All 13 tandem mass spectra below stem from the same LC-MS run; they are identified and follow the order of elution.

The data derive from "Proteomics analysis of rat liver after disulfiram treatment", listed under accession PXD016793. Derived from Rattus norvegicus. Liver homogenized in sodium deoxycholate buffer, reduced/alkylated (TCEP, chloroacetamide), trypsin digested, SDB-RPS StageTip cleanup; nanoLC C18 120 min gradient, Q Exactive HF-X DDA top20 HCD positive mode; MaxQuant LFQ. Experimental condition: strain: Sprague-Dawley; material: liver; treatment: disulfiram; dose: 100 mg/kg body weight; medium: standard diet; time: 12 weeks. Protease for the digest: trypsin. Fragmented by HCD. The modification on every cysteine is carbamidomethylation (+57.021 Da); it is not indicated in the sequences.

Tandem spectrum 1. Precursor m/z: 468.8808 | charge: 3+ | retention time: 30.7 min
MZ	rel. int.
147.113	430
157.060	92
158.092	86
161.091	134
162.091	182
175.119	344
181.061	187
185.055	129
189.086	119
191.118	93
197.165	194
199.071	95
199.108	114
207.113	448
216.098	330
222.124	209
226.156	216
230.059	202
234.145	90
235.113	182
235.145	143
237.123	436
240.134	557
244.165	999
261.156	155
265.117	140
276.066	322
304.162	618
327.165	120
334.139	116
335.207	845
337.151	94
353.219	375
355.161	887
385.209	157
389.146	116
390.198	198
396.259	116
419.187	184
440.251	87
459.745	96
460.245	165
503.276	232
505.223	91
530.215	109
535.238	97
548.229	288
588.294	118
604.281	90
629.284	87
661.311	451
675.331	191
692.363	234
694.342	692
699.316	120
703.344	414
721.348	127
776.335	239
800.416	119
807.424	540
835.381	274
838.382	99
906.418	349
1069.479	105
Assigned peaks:
207.11,a_2
147.11,y_1
906.42,y_8
835.38,y_7
390.20,y_3
261.16,y_2
1069.48,y_9
535.24,y_9(2+)
505.22,y_4
629.28,y_11(2+)
Peptide call: FSTYASDKDENK [90%]
Theoretical neutral mass: 1403.6205 Da; Matched intensity: 14%; Residues the ladder does not order: S2-T3, S6-K8
Probably co-isolated: CDLEDER (2+, m/z 468.69): y_1 175.12, b_2 276.07, y_2 304.16, b_3 389.15, y_3 419.19, y_4 548.23, y_5 661.31

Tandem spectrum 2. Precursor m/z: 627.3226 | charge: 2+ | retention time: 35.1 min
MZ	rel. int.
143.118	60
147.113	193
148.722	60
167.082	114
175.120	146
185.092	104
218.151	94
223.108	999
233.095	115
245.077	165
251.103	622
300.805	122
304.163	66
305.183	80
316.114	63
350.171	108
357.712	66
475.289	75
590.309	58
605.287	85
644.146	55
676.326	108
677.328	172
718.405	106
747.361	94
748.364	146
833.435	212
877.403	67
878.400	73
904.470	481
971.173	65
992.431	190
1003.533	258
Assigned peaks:
223.11,a_2
251.10,b_2
904.47,y_9
1003.53,y_10
833.44,y_8
147.11,y_1
233.10,b_2-H2O
350.17,b_3
718.41,y_7
218.15,y_2
305.18,y_3
475.29,y_5
590.31,y_6
Peptide call: SYVADKDVASAK [99%]
Theoretical neutral mass: 1252.6299 Da; Matched intensity: 63%; Protein: Leucine-rich PPR motif-containing protein, mitochondrial (Lrpprc, Q5SGE0); Taxon: Rattus norvegicus; Residues the ladder does not order: S1-Y2, V8-A9

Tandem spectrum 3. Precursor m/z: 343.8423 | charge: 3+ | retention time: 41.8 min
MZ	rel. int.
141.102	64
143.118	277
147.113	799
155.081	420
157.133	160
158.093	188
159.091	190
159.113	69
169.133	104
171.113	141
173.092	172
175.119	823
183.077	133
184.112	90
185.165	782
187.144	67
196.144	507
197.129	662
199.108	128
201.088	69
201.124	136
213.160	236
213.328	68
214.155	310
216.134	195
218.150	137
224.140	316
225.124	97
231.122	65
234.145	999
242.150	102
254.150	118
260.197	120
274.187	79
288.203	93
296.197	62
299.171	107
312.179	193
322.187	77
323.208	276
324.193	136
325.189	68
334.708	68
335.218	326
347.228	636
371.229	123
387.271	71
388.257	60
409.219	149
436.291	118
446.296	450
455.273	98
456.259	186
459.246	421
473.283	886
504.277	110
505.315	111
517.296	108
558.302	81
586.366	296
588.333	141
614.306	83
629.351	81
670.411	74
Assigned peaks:
175.12,y_1
459.25,y_3
312.18,y_2
158.09,y_1-NH3
173.09,a_2
183.08,b_2-H2O
629.35,y_5
201.09,b_2
Peptide call: EAEAAVFHR [90%]
Theoretical neutral mass: 1028.5039 Da; Matched intensity: 14%; Residues the ladder does not order: E1-A2, E3-A4, A5-V6

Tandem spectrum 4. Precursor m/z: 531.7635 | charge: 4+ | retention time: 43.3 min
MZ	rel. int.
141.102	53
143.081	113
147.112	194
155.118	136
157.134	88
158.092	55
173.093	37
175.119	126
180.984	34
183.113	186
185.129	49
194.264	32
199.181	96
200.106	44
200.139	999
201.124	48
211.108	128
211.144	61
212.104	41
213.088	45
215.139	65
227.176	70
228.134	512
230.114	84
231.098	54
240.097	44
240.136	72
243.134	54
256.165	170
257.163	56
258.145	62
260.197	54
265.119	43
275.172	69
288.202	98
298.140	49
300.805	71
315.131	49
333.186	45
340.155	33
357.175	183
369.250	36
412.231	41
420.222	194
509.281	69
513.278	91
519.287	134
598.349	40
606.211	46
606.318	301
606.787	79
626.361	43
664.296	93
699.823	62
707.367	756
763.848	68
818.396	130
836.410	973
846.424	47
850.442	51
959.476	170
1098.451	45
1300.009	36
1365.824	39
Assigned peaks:
147.11,y_1
256.17,b_3
143.08,b_2
664.30,y_11(2+)
606.79,y_10(2+)
275.17,y_2
509.28,y_4
763.85,y_13(2+)
258.15,y_2-NH3
699.82,y_12(2+)
257.16,y_2-H2O
412.23,y_3
598.35,b_6
369.25,b_4
Peptide call: AALLTQQADSSEDREPHQK [90%]
Theoretical neutral mass: 2123.0243 Da; Matched intensity: 14%; Protein: Zinc phosphodiesterase ELAC protein 2 (Elac2, Q8CGS5); Taxon: Rattus norvegicus; Residues the ladder does not order: T5-Q6, S10-E15

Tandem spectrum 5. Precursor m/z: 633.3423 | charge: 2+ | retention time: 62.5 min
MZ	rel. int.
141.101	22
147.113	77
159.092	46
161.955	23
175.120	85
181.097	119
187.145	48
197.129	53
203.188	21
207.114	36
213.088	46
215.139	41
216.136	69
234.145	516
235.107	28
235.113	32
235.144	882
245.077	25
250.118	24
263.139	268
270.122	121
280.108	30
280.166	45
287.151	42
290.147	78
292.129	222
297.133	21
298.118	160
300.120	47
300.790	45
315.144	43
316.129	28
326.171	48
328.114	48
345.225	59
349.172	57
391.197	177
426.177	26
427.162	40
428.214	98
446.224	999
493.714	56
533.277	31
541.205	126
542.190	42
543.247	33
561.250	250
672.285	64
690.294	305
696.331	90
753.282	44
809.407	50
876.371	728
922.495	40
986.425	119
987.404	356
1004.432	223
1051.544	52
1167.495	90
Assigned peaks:
696.33,y_5
175.12,y_1
290.15,y_2
197.13,b_2-H2O
1051.54,y_8
809.41,y_6
187.15,a_2
326.17,b_3-H2O
215.14,b_2
922.50,y_7
533.28,y_4
Peptide call: ITELLYKDDR [90%]
Theoretical neutral mass: 1264.6663 Da; Matched intensity: 8%; Protein: Leucine-rich PPR motif-containing protein, mitochondrial (Lrpprc, Q5SGE0); Taxon: Rattus norvegicus; Residues the ladder does not order: I1-T2, K7-D8

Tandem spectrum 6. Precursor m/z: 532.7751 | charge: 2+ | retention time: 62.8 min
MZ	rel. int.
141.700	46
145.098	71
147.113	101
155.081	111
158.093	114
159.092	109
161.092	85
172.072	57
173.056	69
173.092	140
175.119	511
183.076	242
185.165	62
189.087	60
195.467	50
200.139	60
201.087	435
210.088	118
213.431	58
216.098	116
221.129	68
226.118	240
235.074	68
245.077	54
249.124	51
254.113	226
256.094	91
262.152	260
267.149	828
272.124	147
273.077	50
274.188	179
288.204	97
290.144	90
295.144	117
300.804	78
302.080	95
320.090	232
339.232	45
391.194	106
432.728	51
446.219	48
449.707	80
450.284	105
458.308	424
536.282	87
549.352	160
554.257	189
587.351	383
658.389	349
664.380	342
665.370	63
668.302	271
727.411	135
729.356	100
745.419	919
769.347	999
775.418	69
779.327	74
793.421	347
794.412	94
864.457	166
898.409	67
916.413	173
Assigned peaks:
201.09,b_2
793.42,y_6
664.38,y_5
183.08,b_2-H2O
254.11,b_3-H2O
864.46,y_7
549.35,y_4
272.12,b_3
173.09,a_2
450.28,y_3
147.11,y_1
775.42,y_6-H2O
432.73,y_7(2+)
Peptide call: [Acetyl]-GTAEDVFRK [99%]
Theoretical neutral mass: 1063.5298 Da; Matched intensity: 22%; Protein: Sulfotransferase 1B1 (Sult1b1, P52847); Taxon: Rattus norvegicus; Residues the ladder does not order: G1-T2, F7-R8
Probably co-isolated: DGM[Oxidation]SAEGLLR (2+, m/z 532.76): b_2 173.06, y_1 175.12, y_2 288.20, b_3 320.09, y_4 458.31, y_5 587.35, y_6 658.39, y_7 745.42

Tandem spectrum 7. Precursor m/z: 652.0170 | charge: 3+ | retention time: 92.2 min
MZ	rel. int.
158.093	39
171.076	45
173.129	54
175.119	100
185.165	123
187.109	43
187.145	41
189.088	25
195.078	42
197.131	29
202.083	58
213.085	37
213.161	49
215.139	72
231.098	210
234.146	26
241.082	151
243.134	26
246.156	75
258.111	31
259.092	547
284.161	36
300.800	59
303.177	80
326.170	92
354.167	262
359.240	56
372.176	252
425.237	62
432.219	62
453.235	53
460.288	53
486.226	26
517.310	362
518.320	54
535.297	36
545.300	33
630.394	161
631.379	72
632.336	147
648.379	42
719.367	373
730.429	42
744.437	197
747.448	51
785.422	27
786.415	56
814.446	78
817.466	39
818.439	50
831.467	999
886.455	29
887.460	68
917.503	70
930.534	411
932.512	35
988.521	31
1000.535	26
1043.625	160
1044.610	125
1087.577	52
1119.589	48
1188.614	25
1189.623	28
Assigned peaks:
719.37,y_7
632.34,y_6
175.12,y_1
303.18,y_3
246.16,y_2
432.22,y_4
747.45,b_7
818.44,y_8
1119.59,b_11-NH3
730.43,b_7-NH3
648.38,b_6
817.47,b_8-NH3
158.09,a_2
535.30,b_5
545.30,y_5
Peptide call: QGIHVLVSTSNVSSLEGAR [99%]
Theoretical neutral mass: 1953.0280 Da; Matched intensity: 18%; Protein: Fatty acid synthase (Fasn, P12785); Taxon: Rattus norvegicus; Residues the ladder does not order: Q1-V5, S8-N11

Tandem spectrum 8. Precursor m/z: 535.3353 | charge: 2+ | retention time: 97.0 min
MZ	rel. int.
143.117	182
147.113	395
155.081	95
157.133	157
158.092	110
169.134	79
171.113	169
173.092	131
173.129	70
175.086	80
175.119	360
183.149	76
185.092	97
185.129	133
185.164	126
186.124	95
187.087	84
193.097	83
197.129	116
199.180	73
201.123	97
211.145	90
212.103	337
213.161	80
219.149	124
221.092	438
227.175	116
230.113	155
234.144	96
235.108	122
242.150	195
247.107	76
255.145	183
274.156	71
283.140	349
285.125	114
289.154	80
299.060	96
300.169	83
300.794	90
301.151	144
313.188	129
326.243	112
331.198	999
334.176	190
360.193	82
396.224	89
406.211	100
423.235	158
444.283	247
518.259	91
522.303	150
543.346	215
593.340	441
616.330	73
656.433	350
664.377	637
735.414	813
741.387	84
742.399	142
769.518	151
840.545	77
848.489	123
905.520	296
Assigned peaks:
331.20,y_3
147.11,y_1
656.43,y_6
283.14,b_4-H2O
212.10,b_3-H2O
444.28,y_4
543.35,y_5
230.11,b_3
769.52,y_7
301.15,b_4
313.19,y_3-H2O
326.24,internal ILV
234.14,y_2
396.22,b_5-H2O
Peptide call: GATAILVLPSK [99%]
Theoretical neutral mass: 1068.6543 Da; Matched intensity: 32%; Protein: Long-chain fatty acid transport protein 5 (Slc27a5, Q9ES38); Taxon: Rattus norvegicus; Residues the ladder does not order: G1-T3

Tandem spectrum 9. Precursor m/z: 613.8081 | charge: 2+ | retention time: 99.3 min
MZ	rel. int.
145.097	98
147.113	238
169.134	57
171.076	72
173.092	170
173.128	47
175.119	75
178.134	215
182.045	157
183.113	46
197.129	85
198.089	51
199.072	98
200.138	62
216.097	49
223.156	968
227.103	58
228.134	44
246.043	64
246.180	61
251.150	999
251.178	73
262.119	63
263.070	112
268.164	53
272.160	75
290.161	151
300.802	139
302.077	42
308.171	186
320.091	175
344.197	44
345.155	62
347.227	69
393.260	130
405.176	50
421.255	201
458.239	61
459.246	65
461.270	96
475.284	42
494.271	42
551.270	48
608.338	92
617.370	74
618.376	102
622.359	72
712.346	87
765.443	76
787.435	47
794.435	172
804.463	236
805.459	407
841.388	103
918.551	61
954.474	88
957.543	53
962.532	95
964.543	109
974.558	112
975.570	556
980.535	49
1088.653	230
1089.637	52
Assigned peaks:
147.11,y_1
320.09,b_3
794.44,y_7
263.07,b_2
964.54,y_9
199.07,b_2-CH4SO
622.36,y_5
302.08,b_3-H2O
475.28,y_4
Peptide call: DM[Oxidation]GLTAFTNLK [90%]
Theoretical neutral mass: 1225.6013 Da; Matched intensity: 12%; Residues the ladder does not order: D1-M2, T5-A6, T8-L10
Probably co-isolated: HLGLPVFNTVK (2+, m/z 612.86): y_2 246.18, b_2 251.15, b_3 308.17, y_3 347.23, b_4 421.26, y_4 461.27, y_5 608.34, y_7 804.46

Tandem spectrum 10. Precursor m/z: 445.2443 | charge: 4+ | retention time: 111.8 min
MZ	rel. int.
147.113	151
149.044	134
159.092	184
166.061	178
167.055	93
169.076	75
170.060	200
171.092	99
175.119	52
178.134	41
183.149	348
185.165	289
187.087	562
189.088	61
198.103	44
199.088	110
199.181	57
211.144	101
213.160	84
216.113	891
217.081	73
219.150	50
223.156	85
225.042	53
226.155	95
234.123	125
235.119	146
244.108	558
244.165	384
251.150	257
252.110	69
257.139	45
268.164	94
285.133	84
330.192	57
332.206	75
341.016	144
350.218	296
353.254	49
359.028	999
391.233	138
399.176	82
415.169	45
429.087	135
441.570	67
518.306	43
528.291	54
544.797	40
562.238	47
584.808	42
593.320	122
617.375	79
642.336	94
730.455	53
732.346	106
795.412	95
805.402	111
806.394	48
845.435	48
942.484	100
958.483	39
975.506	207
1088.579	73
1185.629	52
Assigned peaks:
216.11,a_2
244.11,b_2
244.17,y_2
350.22,internal VIH
975.51,y_8
159.09,imm(W)
147.11,y_1
391.23,y_3
593.32,b_5
805.40,y_6
226.16,y_2-H2O
642.34,y_5
268.16,internal PLG
399.18,internal NHF
1088.58,y_9
441.57,y_11(3+)
528.29,y_4
1185.63,y_10
562.24,internal YNHF
415.17,internal YNH
584.81,y_10-NH3(2+)
544.80,y_9(2+)
958.48,y_8-NH3
Peptide call: GWVIHPLGLYNHFPK [99%]
Theoretical neutral mass: 1776.9464 Da; Matched intensity: 41%; Residues the ladder does not order: G1-W2, V3-I4, G8-L9

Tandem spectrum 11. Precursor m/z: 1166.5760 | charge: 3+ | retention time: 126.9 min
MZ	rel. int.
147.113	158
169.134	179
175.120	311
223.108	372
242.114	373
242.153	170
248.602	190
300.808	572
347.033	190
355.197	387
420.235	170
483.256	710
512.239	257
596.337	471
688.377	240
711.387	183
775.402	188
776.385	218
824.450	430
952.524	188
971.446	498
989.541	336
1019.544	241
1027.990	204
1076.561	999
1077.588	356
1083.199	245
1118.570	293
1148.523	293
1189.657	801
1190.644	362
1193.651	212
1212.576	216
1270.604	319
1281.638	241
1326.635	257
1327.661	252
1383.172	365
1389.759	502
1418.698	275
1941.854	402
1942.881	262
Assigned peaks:
483.26,internal PGSLQ
971.45,y_16(2+)
596.34,internal PGSLQI
1941.85,y_16
355.20,internal PGSL
242.11,internal SPG
223.11,a_2
1383.17,y_23(2+)
989.54,y_9
175.12,y_1
1118.57,y_10
1418.70,y_12
1326.64,y_22(2+)
1083.20,y_28(3+)
1281.64,y_11
688.38,y_6
1212.58,y_20(2+)
1027.99,y_17(2+)
775.40,y_7
Peptide call: YSPGSLQILDQLQLPEHCHYETLSSVQQAR [90%]
Theoretical neutral mass: 3496.7045 Da; Matched intensity: 46%; Protein: Methylthioribose-1-phosphate isomerase (Mri1, Q5HZE4); Taxon: Rattus norvegicus; Residues the ladder does not order: Y1-S2, P3-Q7, L9-D10, Q11-Q13, P15-C18, T22-L23, S25-A29

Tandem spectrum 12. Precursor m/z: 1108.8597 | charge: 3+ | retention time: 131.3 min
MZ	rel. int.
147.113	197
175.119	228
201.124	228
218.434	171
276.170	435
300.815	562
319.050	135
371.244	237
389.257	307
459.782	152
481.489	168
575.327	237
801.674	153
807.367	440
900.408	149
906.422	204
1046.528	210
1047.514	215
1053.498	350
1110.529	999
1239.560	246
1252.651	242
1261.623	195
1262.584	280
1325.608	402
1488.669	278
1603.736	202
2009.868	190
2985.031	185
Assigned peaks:
1110.53,y_9
807.37,y_6
276.17,b_2
1325.61,y_11
1053.50,y_8
389.26,b_3
1488.67,y_12
1252.65,b_10
371.24,b_3-H2O
575.33,b_4
175.12,y_1
201.12,internal TV
1046.53,y_9-CH4SO
906.42,y_7
1603.74,y_13
Peptide call: FKLWYTVDKAPDAWDYSQGFVNEEM[Oxidation]IR [90%]
Theoretical neutral mass: 3323.5598 Da; Matched intensity: 62%; Protein: NADH-cytochrome b5 reductase 3 (Cyb5r3, P20070); Taxon: Rattus norvegicus; Residues the ladder does not order: F1-K2, Y5-A10, P11-W14, S17-Q18, N22-I26

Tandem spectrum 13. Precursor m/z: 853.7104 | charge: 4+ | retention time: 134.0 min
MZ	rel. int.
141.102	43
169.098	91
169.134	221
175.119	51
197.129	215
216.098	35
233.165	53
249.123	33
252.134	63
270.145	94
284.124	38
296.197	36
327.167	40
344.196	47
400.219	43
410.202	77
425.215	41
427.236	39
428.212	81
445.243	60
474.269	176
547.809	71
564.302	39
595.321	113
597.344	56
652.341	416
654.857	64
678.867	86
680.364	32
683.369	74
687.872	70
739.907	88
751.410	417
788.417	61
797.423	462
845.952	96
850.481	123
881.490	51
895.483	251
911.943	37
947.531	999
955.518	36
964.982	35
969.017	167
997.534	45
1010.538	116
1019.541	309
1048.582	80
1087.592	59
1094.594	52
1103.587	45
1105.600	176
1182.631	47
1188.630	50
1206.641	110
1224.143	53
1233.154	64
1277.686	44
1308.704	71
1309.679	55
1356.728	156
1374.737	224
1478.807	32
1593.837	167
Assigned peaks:
947.53,y_9
797.42,b_14(2+)
751.41,y_7
652.34,y_6
1019.54,b_18(2+)
895.48,b_16(2+)
1374.74,y_14
169.13,internal PV-CO
197.13,internal PV
1105.60,y_11
474.27,y_9(2+)
969.02,b_17(2+)
1593.84,b_14
1356.73,y_14-H2O
850.48,y_8
1010.54,b_18-H2O(2+)
595.32,y_5
1206.64,y_12
845.95,b_15(2+)
270.15,internal TPA
169.10,internal PA
739.91,b_13(2+)
678.87,y_14-H2O(2+)
428.21,internal PATGT
1048.58,y_10
683.37,b_12(2+)
547.81,b_9(2+)
1308.70,b_11
687.87,y_14(2+)
1233.15,b_23(2+)
654.86,b_11(2+)
252.13,internal TPA-H2O
788.42,b_14-H2O(2+)
445.24,internal PVFT
1087.59,y_11-H2O
597.34,b_10(2+)
1224.14,b_23-H2O(2+)
175.12,y_1
1188.63,y_12-H2O
344.20,internal PVF
1182.63,b_22(2+)
1103.59,b_20(2+)
1277.69,y_13
141.10,internal PA-CO
425.22,y_3
327.17,internal PATG
564.30,b_15(3+)
296.20,internal PVV
249.12,internal FT
1478.81,b_13
Peptide call: KRPIHLSFDVDGLDPVFTPATGTPVVGGLSYR [99%]
Theoretical neutral mass: 3410.7987 Da; Matched intensity: 91%; Protein: Arginase-1 (Arg1, P07824); Taxon: Rattus norvegicus; Residues the ladder does not order: K1-D9, G28-L29, S30-Y31